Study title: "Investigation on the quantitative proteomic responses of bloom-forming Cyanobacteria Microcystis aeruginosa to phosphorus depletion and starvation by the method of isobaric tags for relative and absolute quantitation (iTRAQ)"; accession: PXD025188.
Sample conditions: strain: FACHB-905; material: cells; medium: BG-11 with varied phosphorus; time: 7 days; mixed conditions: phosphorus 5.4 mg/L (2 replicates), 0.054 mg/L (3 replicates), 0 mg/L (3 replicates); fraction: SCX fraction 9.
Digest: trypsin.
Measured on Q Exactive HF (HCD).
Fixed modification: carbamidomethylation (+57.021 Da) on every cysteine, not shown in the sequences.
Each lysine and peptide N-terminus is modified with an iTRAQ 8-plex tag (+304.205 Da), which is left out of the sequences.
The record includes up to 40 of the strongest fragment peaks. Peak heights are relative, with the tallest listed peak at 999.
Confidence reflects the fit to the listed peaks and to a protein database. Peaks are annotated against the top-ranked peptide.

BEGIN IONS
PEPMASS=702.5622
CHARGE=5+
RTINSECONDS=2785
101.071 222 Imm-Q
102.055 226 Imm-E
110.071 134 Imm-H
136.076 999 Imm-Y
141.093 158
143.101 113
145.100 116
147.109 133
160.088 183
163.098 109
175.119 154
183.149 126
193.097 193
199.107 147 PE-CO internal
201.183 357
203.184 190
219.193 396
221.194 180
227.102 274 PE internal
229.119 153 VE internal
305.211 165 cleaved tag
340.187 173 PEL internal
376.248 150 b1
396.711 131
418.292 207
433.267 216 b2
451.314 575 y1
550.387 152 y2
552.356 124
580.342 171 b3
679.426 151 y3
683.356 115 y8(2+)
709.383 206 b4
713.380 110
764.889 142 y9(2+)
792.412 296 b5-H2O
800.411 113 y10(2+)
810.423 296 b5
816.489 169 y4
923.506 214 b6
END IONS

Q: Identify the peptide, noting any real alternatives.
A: {"AGFETLVEAGYQPELAYFECLHEVK": 0.99}